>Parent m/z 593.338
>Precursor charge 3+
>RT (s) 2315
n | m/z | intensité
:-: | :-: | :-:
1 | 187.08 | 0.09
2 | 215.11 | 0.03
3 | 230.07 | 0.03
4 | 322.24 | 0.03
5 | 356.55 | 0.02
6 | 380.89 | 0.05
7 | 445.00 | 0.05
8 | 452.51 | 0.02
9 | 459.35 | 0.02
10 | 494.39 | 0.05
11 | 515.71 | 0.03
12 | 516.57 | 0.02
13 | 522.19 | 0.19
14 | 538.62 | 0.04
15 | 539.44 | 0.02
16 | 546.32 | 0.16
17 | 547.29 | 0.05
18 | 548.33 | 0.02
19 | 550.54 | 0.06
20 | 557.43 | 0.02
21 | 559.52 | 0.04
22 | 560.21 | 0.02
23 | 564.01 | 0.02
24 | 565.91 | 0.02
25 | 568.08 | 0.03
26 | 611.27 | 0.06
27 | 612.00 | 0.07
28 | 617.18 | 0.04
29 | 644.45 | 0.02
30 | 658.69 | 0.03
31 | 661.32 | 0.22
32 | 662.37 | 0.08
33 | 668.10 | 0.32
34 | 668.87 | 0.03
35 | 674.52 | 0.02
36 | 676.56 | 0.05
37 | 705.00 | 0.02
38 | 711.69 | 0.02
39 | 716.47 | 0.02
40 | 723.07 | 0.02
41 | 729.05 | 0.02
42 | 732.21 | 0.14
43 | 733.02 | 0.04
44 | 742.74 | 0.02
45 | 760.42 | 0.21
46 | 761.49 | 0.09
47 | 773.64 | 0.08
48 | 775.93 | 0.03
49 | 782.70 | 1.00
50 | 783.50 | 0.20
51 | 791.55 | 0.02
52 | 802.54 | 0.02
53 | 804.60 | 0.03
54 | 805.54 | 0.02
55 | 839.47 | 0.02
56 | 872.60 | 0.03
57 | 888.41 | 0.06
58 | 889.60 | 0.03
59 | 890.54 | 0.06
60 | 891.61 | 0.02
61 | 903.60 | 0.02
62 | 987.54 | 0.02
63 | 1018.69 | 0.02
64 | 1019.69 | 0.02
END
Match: TITKLSFVKVDSHFR
ID confidence: very high, 99%
Molecular formula: C82H132N22O22
Monoisotopic mass: 1776.9887 Da
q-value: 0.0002
Taxon: Homo sapiens
Labelled peaks:
y2 322.24
y3 459.35
y4 546.32
y5 661.32
y6 760.42
y7 888.41
y8 987.54
y8++ 494.39
y10++ 611.27
y11++ 668.10
y12++ 732.21
y13++ 782.70
y13+++ 522.19
b2 215.11
b5 557.43
b6 644.45
b7 791.55
b8 890.54
b9 1018.69
b13++ 729.05
b14++ 802.54
a2 187.08
y4 13C 547.29
y5 13C 662.37
y6 13C 761.49
y7 13C 889.60
b8 13C 891.61

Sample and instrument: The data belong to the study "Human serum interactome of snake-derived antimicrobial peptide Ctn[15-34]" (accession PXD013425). The specimen is from Homo sapiens. Protease: trypsin. For these measurements the instrument was LTQ Orbitrap Velos and fragmentation was done by CID. Low-resolution MS/MS; allow 0.5 m/z on fragment masses.